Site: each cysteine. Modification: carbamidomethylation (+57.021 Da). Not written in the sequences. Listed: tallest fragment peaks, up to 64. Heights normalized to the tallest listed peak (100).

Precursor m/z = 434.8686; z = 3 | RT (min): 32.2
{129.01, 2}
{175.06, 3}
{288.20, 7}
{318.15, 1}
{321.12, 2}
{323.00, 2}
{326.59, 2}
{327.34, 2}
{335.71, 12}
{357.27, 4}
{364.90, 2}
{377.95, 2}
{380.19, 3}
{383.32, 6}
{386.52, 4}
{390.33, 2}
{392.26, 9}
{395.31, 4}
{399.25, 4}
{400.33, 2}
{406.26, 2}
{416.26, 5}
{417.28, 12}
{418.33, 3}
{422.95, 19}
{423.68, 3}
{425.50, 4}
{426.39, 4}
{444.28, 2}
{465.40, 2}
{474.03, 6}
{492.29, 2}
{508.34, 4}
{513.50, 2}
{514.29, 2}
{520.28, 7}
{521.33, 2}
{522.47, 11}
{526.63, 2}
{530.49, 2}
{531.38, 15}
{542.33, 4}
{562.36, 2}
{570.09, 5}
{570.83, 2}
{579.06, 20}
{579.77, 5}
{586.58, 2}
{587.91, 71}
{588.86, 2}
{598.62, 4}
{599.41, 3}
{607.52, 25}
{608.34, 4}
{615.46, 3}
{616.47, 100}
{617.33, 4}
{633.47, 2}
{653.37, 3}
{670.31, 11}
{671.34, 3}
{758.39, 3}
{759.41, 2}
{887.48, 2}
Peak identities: none made
Best match: no peptide assigned

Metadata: Sample from Mycobacterium tuberculosis variant bovis BCG. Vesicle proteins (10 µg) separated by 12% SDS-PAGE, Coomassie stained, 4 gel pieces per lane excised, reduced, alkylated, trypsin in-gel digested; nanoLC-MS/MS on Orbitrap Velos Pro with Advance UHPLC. Sample details: strain: BCG; material: membrane vesicles; extract: SDS-PAGE in-gel tryptic digest. Cleavage enzyme: trypsin. Acquisition was done on LTQ Orbitrap Velos Pro. Low-resolution MS/MS; allow 0.5 m/z on fragment masses.